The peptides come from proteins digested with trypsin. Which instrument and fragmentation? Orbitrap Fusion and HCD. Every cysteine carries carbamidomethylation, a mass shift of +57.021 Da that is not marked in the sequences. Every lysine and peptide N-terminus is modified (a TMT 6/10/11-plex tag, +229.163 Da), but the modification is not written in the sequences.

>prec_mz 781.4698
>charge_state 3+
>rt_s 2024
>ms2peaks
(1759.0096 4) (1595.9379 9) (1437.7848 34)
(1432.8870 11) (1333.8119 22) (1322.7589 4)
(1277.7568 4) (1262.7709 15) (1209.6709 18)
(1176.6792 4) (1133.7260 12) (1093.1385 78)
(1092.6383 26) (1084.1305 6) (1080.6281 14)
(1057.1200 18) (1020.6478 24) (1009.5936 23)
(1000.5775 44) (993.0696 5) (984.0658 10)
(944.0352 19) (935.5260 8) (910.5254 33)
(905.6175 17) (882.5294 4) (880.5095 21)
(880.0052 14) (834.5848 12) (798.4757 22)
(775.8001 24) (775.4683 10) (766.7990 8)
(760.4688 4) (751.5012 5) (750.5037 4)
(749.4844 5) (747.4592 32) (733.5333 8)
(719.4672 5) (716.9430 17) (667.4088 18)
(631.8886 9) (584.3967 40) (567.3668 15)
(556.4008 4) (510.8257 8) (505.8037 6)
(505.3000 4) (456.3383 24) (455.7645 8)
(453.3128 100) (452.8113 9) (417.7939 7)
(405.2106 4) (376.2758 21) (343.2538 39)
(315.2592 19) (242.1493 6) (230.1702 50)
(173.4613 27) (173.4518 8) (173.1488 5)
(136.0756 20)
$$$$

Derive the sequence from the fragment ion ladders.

Precursor: m/z 781.4698; charge: 3+; neutral mass: 2341.388 Da.

Starting from water plus a proton (19.018), the y series reads from the C-terminus:
y1 376.2758: +357.2580 = K(+229.16)
y2 733.5333: +357.2575 = K(+229.16)
y3 834.5848: +101.0515 = T
y4 905.6175: +71.0327 = A
y5 1020.6478: +115.0303 = D
y6 1133.7260: +113.0782 = L/I
y7 1262.7709: +129.0449 = E
y8 1333.8119: +71.0410 = A
y9 1432.8870: +99.0751 = V
y10 1595.9379: +163.0509 = Y
y11 1759.0096: +163.0717 = Y
Last y ion to whole peptide (MH+): 583.39 = an unassigned stretch

Stepping through the b ions from the N-terminus, beginning from a proton (1.007):
b1 343.2538: +342.2465 = L/I with the terminal +229.16
b2 456.3383: +113.0845 = L/I
b3 584.3967: +128.0584 = Q
b4 747.4592: +163.0625 = Y
b5 910.5254: +163.0662 = Y
b6 1009.5936: +99.0682 = V
b7 1080.6281: +71.0345 = A
b8 1209.6709: +129.0428 = E
b9 1322.7589: +113.0880 = L/I
b10 1437.7848: +115.0259 = D

The peptide that matches is ILQYYVAELDATKK, with a calculated mass of 2341.387 Da. Note that the steps do not separate L from I.

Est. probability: 0.99
Annotation: [(453.3128, "y4²⁺"), (230.1702, "intact tag"), (1000.5775, "y13²⁺"), (584.3967, "b3"), (343.2538, "b1"), (1437.7848, "b10"), (910.5254, "b5"), (747.4592, "b4"), (775.8001, "precursor-NH3³⁺"), (1020.6478, "y5"), (456.3383, "b2"), (1009.5936, "b6"), (798.4757, "y10²⁺"), (1333.8119, "y8"), (880.5095, "y11²⁺ M+1"), (376.2758, "y1"), (136.0756, "Imm-Y"), (315.2592, "a1"), (944.0352, "y12²⁺"), (1209.6709, "b8"), (667.4088, "y8²⁺"), (716.9430, "y9²⁺"), (905.6175, "y4"), (567.3668, "y6²⁺"), (1262.7709, "y7"), (880.0052, "y11²⁺"), (1080.6281, "b7"), (1133.7260, "y6"), (834.5848, "y3"), (1432.8870, "y9"), (984.0658, "b13²⁺"), (775.4683, "precursor-H2O³⁺"), (631.8886, "y7²⁺"), (1595.9379, "y10"), (935.5260, "y12-NH3²⁺"), (510.8257, "y5²⁺"), (733.5333, "y2"), (417.7939, "y3²⁺"), (242.1493, "LQ internal"), (719.4672, "a4"), (556.4008, "a3"), (405.2106, "LQY internal"), (1759.0096, "y11"), (882.5294, "a5"), (1322.7589, "b9")]